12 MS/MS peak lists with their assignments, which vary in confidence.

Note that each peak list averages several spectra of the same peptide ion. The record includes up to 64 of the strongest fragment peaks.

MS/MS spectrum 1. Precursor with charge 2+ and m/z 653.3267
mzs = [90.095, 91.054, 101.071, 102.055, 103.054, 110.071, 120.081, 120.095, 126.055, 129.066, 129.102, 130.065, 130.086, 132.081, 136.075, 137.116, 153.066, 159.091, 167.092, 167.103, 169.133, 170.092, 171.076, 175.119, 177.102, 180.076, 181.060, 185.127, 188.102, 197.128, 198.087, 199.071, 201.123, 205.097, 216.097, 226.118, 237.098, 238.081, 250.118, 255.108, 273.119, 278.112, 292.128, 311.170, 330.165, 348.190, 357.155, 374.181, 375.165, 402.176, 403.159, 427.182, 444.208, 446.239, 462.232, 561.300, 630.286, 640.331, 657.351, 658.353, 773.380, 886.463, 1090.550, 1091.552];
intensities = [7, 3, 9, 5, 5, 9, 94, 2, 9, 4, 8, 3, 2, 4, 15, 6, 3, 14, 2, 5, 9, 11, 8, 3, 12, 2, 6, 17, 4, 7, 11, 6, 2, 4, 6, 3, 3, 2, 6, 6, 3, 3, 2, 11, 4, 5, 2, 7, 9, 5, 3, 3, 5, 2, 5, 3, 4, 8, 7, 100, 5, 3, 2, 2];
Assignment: QSGFLDPVNYR(+10.01) (0.99)
Protein match: Outer membrane protein Slp (slp, P37194) | Location: 98-108 | Species: Escherichia coli
Identified fragments: y1 185.13 | y2 348.19 | y3 462.23 | y4 561.30 | y5 658.35 | y6 773.38 | y7 886.46 | y9 1090.55 | b2 216.10 | b3 273.12 | b2-H2O 198.09 | b2-NH3 199.07 | b3-H2O 255.11 | b4-H2O 402.18 | b4-NH3 403.16 | b6-H2O 630.29 | a1 101.07 | a2 188.10 | int. PV-CO 169.13 | int. GF-CO 177.10 | int. PV 197.13 | int. GF 205.10 | int. NY-CO 250.12 | int. NY 278.11 | int. SGF 292.13 | int. PVN 311.17 | immonium F 120.08 | immonium Y 136.08 | y9 13C 1091.55

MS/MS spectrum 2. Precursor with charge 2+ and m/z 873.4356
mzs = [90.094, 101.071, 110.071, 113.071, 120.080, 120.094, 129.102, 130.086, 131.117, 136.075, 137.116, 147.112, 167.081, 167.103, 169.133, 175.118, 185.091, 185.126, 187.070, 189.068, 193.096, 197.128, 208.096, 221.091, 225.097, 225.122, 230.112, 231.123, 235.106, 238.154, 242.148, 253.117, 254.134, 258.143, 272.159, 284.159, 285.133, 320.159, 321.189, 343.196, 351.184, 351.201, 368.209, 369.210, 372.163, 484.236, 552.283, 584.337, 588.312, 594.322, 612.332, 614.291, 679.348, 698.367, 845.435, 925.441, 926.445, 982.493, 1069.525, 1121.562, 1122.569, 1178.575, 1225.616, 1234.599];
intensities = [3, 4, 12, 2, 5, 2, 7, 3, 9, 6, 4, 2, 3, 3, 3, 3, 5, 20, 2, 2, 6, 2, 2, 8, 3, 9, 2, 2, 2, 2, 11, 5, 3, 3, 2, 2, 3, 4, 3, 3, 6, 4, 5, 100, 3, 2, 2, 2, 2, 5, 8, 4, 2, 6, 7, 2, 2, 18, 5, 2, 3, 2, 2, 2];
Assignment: LQTM(+57.02)VSHFTIDPSR(+57.02) (0.40); alternatively LQTMVSH(+57.02)FTIDPSR(+57.02) (0.15)
The fragments leave the site open.
Identified fragments (top candidate): b2 242.15 | b3 343.20 | b2-NH3 225.12 | b5-H2O 612.33 | immonium Q 101.07 | immonium H 110.07 | immonium F 120.08

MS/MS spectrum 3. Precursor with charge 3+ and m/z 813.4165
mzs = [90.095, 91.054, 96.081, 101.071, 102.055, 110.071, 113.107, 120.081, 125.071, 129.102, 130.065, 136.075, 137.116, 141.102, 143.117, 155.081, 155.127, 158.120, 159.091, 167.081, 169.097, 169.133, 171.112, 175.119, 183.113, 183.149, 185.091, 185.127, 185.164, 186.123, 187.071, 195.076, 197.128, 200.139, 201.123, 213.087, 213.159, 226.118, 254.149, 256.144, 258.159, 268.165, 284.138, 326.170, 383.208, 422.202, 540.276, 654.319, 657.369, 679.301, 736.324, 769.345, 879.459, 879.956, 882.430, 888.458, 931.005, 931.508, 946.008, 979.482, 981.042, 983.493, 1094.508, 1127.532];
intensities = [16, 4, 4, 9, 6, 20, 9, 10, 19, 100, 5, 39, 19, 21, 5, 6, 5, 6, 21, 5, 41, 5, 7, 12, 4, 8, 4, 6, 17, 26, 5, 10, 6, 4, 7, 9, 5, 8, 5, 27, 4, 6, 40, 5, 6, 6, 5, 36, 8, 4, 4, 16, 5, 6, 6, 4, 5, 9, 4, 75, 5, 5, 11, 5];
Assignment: (+58.01)-LVKPWVGGYTGKDPLDNTYTR (0.90)
Protein match: Periplasmic oligopeptide-binding protein OppA (oppA, P23843) | Location: 516-536 | Species: Escherichia coli
Identified fragments: y1 175.12 | y4 540.28 | y5 654.32 | y6 769.35 | y7 882.43 | y8 979.48 | y9 1094.51 | y2-H2O 258.16 | y3-NH3 422.20 | int. DPL 326.17 | int. PWV 383.21 | immonium Y 136.08 | immonium W 159.09

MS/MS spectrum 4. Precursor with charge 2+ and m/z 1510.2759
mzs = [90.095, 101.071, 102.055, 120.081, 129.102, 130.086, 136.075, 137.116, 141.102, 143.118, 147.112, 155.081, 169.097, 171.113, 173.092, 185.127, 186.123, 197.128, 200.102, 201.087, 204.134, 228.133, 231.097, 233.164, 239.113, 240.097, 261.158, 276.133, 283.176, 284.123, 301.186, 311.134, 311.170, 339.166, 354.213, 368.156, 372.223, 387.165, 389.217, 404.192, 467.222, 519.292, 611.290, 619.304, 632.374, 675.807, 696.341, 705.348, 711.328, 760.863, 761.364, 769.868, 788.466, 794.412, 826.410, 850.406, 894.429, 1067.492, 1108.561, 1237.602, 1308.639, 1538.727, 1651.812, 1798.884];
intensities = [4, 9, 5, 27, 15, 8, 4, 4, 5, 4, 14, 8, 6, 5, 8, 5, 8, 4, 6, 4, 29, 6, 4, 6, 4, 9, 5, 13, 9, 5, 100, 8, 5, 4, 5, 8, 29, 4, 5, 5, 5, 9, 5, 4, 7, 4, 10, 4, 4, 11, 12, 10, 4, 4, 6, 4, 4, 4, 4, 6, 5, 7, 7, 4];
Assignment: AVAEGANM(+15.99)PTTIEA(+42.05)TELFQQAGVLFAPGK (0.90)
Protein match: NADP-specific glutamate dehydrogenase (gdhA, P00370) | Location: 342-370 | Species: Escherichia coli
Identified fragments: y1 147.11 | y2 204.13 | y3 301.19 | y4 372.22 | y5 519.29 | y6 632.37 | y8 788.47 | b2 171.11 | y1-H2O 129.10 | y1-NH3 130.09 | y2-H2O 186.12 | y3-H2O 283.18 | y4-H2O 354.21 | b10-CH4SO 894.43 | b12-CH4SO 1108.56 | b13-CH4SO 1237.60 | a2 143.12 | int. AP-CO 141.10 | int. PG 155.08 | int. AP 169.10 | int. AE-CO 173.09 | int. QA 200.10 | int. AE 201.09 | int. AGV 228.13 | int. TE 231.10 | int. LF-CO 233.16 | int. LF 261.16 | int. FQ 276.13 | int. LFQ 389.22 | int. FQQ 404.19 | immonium Q 101.07 | immonium E 102.06 | immonium F 120.08

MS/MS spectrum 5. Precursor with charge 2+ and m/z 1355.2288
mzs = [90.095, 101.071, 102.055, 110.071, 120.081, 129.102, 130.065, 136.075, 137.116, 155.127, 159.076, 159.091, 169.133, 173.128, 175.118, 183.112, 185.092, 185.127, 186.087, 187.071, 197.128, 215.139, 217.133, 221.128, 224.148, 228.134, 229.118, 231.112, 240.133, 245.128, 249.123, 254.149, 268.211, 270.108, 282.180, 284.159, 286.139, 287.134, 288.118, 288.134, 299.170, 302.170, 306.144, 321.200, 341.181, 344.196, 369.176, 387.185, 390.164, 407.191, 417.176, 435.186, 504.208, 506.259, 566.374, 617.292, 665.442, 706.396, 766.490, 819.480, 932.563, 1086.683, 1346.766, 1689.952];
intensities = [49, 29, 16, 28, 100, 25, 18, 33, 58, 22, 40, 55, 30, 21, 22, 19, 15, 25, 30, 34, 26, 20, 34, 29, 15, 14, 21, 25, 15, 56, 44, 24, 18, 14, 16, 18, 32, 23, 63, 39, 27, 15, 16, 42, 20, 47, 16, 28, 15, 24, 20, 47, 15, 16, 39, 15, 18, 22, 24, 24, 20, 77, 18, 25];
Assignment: FTGEVSLTGQPFVMEPSK(+8.01)TVGQLLK(+8.01) (0.90)
Protein match: Elongation factor Ts (tsf, P0A6P1) | Location: 223-247 | Species: Escherichia coli
Identified fragments: y1 155.13 | y2 268.21 | y5 566.37 | y6 665.44 | y7 766.49 | y10 1086.68 | y12 1346.77 | y15 1689.95 | b2 249.12 | b3 306.14 | b4 435.19 | y1-H2O 137.12 | b2-H2O 231.11 | b3-H2O 288.13 | b4-H2O 417.18 | a2 221.13 | a4 407.19 | int. TGE-H2O 270.11 | int. SLT-H2O 284.16 | int. GEV 286.14 | int. TGQ 287.13 | int. TGE 288.12 | int. GQL 299.17 | int. SLT 302.17 | int. PSK(+8.01) 321.20 | int. PFV 344.20 | int. TGEV 387.19 | immonium Q 101.07 | immonium E 102.06 | immonium F 120.08

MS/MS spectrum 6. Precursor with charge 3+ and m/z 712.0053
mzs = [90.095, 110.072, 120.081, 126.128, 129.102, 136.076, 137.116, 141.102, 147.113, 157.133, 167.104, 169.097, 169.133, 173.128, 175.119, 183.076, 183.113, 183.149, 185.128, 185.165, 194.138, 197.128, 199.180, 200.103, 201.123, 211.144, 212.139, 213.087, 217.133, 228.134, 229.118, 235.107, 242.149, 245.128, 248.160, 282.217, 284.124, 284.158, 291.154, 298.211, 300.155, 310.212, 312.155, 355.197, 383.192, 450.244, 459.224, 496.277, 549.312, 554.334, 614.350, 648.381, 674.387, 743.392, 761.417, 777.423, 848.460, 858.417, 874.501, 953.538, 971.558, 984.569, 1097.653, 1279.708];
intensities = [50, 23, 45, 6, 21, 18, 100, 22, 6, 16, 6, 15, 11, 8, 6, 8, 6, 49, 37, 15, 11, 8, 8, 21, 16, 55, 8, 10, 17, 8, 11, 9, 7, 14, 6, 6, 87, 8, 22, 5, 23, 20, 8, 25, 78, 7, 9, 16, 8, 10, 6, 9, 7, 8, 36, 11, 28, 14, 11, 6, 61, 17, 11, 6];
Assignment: IGVPFVDGGVIKAEVVAHGR plus 3 × a potassium ion in place of a proton (+37.956 Da), site not determined (0.60); alternatively IAQETAIEPQDWMPDAYR (0.05)
More than one sequence is compatible with the scan.
Identified fragments (top candidate): y8-H2O 858.42 | b5-H2O 496.28 | immonium H 110.07 | immonium F 120.08

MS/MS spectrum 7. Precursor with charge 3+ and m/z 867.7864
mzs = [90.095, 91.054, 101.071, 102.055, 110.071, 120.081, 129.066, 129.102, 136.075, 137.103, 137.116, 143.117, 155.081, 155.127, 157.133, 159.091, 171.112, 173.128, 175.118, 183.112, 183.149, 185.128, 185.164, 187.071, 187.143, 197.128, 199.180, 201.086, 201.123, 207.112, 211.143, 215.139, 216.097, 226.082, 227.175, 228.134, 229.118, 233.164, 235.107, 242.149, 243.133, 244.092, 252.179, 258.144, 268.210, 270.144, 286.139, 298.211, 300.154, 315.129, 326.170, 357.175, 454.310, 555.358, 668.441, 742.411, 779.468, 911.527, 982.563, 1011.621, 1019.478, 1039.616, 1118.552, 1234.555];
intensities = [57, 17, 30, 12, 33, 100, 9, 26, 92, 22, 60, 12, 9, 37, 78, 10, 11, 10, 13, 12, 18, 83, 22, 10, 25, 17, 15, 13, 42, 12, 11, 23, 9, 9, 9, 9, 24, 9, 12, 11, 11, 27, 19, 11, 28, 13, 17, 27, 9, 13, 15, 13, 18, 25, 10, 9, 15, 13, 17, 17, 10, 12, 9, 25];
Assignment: ALIVTDRFLFN(+0.98)N(+0.98)GYADQITSVLK(+0.98) (0.30); alternatively ALIVTDRFLFNN(+0.98)GYADQ(+0.98)ITSVLK(+0.98) (0.15); alternatively ALIVTDR(+0.98)FLFNN(+0.98)GYADQITSVLK(+0.98) (0.10)
The fragments leave the site open.
Identified fragments (top candidate): b2 185.13 | b3 298.21 | y4-H2O²⁺ 215.14 | b9-H2O 1011.62 | a2 157.13 | int. ADQ 315.13 | int. DQI 357.18 | immonium Q 101.07 | immonium F 120.08 | immonium Y 136.08

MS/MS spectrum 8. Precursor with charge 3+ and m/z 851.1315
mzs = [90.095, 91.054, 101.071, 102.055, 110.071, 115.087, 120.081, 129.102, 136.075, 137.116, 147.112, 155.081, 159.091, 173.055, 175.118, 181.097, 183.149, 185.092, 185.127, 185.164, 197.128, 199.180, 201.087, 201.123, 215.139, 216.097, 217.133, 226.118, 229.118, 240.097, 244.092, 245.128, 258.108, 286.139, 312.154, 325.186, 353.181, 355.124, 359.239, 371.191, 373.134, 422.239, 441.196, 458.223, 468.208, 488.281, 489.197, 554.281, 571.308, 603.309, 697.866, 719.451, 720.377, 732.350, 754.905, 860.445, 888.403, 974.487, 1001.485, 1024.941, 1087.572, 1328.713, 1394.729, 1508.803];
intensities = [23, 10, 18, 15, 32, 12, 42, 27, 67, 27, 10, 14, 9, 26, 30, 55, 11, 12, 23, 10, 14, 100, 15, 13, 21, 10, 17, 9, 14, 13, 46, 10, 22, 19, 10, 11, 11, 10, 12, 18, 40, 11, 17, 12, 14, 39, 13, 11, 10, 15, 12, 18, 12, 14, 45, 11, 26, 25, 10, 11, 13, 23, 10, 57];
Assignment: IIDGAELLIPM(+57.02)AGLINKEDELAR (0.70); alternatively (+57.02)-IIDGAELLIPMAGLINKEDELAR (0.15)
The fragments leave the site open.
Protein match: Valine--tRNA ligase (valS, P07118) | Location: 869-891 | Species: Escherichia coli
Identified fragments (top candidate): y1 175.12 | y3 359.24 | y4 488.28 | y5 603.31 | y6 732.35 | y7 860.45 | y8 974.49 | y9 1087.57 | y12 1328.71 | a2 199.18 | int. GAE-H2O 240.10 | int. DGA 244.09 | int. GAE 258.11 | int. IDG 286.14 | int. GAEL 371.19 | int. DGAE 373.13 | immonium E 102.06

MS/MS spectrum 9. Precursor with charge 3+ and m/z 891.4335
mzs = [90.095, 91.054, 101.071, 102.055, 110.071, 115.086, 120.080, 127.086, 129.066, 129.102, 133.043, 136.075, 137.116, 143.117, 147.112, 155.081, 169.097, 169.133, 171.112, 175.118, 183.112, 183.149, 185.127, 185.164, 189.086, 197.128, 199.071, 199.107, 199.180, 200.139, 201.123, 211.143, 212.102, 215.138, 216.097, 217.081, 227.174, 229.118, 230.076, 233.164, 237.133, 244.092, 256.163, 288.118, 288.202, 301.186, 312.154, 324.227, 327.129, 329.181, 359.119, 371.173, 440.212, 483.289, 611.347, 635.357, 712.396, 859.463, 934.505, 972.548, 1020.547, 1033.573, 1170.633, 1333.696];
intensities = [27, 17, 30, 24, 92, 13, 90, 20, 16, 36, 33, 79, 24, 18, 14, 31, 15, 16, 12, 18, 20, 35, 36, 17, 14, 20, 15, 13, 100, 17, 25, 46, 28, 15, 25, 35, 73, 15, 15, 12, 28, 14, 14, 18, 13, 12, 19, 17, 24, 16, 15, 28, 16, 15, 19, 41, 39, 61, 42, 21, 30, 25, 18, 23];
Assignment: LTGGLQLPNDETGDC(+58.01)QLFTQNLAR(+10.01) (0.90)
Protein match: D-amino acid dehydrogenase (dadA, P0A6J5) | Location: 186-209 | Species: Escherichia coli
Identified fragments: y1 185.13 | y2 256.16 | y4 483.29 | y5 611.35 | y6 712.40 | y7 859.46 | y8 972.55 | b2 215.14 | b4 329.18 | b2-H2O 197.13 | a4 301.19 | immonium Q 101.07 | immonium E 102.06 | immonium F 120.08

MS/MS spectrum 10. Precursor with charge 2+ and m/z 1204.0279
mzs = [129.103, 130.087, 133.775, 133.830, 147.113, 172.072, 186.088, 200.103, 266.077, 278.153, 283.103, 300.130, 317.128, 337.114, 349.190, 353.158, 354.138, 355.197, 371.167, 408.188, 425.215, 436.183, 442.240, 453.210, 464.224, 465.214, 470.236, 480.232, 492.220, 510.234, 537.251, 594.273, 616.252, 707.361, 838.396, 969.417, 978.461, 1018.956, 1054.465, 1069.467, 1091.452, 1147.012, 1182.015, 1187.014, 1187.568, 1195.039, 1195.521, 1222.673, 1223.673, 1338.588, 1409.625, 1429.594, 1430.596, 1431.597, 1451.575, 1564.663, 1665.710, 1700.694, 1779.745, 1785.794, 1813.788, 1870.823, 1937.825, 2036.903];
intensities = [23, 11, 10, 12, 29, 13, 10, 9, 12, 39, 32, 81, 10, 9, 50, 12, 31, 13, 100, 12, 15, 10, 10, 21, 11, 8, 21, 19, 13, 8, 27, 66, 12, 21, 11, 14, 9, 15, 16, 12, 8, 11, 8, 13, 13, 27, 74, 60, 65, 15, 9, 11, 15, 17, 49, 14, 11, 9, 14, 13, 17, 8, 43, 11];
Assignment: NGQAVGTNTIGSSEAC(+57.02)MLGGMAMK with a sodium ion in place of a proton (+21.982 Da) (unlocalised) (0.99)
Identified fragments: y1 147.11 | y2 278.15 | y3 349.19 | y4 480.23 | y5 537.25 | y6 594.27 | y7 707.36 | y8 838.40 | y10 1069.47 | y14 1451.58 | y15 1564.66 | y16 1665.71 | y17 1779.75 | y19 1937.83 | y19²⁺ 969.42 | y20 2036.90 | y20²⁺ 1018.96 | y21²⁺ 1054.47 | y23²⁺ 1147.01 | b2 172.07 | b3 300.13 | b4 371.17 | b5 470.24 | b13 1187.57 | b14 1338.59 | b15 1409.63 | b17 1700.69 | b18 1813.79 | b19 1870.82 | y1-H2O 129.10 | y1-NH3 130.09 | b3-NH3 283.10 | b4-H2O 353.16 | b4-NH3 354.14 | b5-NH3 453.21 | b6-NH3 510.23 | a5 442.24 | a18 1785.79 | parent-NH3²⁺ 1195.52 | int. GQ 186.09 | int. QA 200.10 | int. GGMA 317.13

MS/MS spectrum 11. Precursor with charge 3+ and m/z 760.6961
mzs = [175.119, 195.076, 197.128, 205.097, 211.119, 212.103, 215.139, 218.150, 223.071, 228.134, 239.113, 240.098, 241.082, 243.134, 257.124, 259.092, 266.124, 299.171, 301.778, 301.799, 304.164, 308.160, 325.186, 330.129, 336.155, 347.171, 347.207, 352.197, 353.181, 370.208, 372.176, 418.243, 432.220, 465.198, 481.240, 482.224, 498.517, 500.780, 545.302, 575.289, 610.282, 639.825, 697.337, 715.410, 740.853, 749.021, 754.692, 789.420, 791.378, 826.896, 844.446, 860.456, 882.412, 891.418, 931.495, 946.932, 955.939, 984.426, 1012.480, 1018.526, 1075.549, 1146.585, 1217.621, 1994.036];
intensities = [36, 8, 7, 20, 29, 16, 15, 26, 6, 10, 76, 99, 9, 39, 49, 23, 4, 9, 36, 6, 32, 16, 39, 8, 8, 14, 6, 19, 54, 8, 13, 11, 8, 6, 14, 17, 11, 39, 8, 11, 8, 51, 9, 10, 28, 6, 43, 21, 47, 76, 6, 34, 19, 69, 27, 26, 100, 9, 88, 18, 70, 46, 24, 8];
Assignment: QQIEEATSDYDREK(+42.01)LQER (0.99)
Protein match: Chaperonin GroEL (groEL, P0A6F5) | Location: 351-368 | Species: Escherichia coli
Identified fragments: y1 175.12 | y2 304.16 | y3 432.22 | y4 545.30 | y5 715.41 | y6 844.45 | y7²⁺ 500.78 | y9²⁺ 639.83 | y10²⁺ 697.34 | y11²⁺ 740.85 | y12²⁺ 791.38 | y13²⁺ 826.90 | y14²⁺ 891.42 | y15²⁺ 955.94 | y16²⁺ 1012.48 | b2 257.12 | b3 370.21 | y14-H2O²⁺ 882.41 | y15-H2O²⁺ 946.93 | b2-H2O 239.11 | b2-NH3 240.10 | b3-H2O 352.20 | b3-NH3 353.18 | b4-H2O 481.24 | b4-NH3 482.22 | b5-H2O 610.28 | b9-H2O 984.43 | parent-H2O³⁺ 754.69 | int. IE-CO 215.14 | int. EE-H2O 241.08 | int. IE 243.13 | int. EE 259.09 | int. EEA 330.13 | int. IEE 372.18

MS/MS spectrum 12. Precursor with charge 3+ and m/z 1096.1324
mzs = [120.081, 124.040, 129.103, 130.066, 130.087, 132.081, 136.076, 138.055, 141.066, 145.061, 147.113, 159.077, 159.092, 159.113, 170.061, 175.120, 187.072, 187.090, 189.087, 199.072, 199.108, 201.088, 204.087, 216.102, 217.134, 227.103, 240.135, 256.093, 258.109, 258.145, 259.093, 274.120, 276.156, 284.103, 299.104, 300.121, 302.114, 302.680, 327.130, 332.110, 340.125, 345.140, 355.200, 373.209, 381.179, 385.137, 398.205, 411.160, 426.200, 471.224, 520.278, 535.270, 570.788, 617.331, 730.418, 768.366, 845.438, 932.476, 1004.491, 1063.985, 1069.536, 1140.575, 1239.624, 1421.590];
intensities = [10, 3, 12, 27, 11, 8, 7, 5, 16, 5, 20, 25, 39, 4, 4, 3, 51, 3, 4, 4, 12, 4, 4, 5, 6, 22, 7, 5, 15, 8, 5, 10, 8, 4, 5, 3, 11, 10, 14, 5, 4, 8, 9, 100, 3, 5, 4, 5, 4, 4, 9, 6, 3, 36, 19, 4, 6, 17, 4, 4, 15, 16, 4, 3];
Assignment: GEASVCSEDWESGEEFTCTVAHSDLPFPEK (0.90)
Identified fragments: y1 147.11 | y2 276.16 | y3 373.21 | y4 520.28 | y5 617.33 | y6 730.42 | y7 845.44 | y8 932.48 | y9 1069.54 | y9²⁺ 535.27 | y10 1140.58 | y10²⁺ 570.79 | b2 187.07 | b3 258.11 | b4 345.14 | y1-H2O 129.10 | y1-NH3 130.09 | y2-H2O 258.15 | y3-H2O 355.20 | b4-H2O 327.13 | b5-H2O 426.20 | a2 159.08 | int. SG 145.06 | int. PE-CO 199.11 | int. EA 201.09 | int. PE 227.10 | int. EE 259.09 | int. DW-CO 274.12 | int. DW 302.11 | int. SED 332.11 | int. HSD 340.13 | int. AHSD 411.16 | int. PFPE 471.22 | immonium F 120.08 | immonium W 159.09

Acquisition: Sample organism: Escherichia coli. Dissociation method: HCD.